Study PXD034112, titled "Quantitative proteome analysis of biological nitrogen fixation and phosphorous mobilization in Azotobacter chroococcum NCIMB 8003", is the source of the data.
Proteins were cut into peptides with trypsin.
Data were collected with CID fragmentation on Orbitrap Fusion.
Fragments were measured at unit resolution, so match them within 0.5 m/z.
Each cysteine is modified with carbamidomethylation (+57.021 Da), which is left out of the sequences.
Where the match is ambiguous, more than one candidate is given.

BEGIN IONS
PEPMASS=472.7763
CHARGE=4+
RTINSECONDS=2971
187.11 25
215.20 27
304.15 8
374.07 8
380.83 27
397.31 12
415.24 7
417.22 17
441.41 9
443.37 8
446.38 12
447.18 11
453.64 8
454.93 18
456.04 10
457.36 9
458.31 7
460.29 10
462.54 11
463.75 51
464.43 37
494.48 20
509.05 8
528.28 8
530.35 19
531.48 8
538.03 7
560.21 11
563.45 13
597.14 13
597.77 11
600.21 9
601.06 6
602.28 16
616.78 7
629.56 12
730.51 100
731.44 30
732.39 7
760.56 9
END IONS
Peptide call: VTKITLNMGLGEAIGDKK - probable, 90%
Mods: none | Monoisotopic mass: 1887.0499 Da | Mass error: +13.8 ppm | Matched intensity: 17% | Neutral mass: 1887.076 Da | Order taken from the database: K3-L6, N7-M8, G9-G11, A13-K18
Peak assignments: 380.83 y7++, 494.48 y10++, 560.21 y5 or y11++, 563.45 y16+++, 597.14 y17+++, 616.78 y12++, 629.56 b12++, 760.56 y7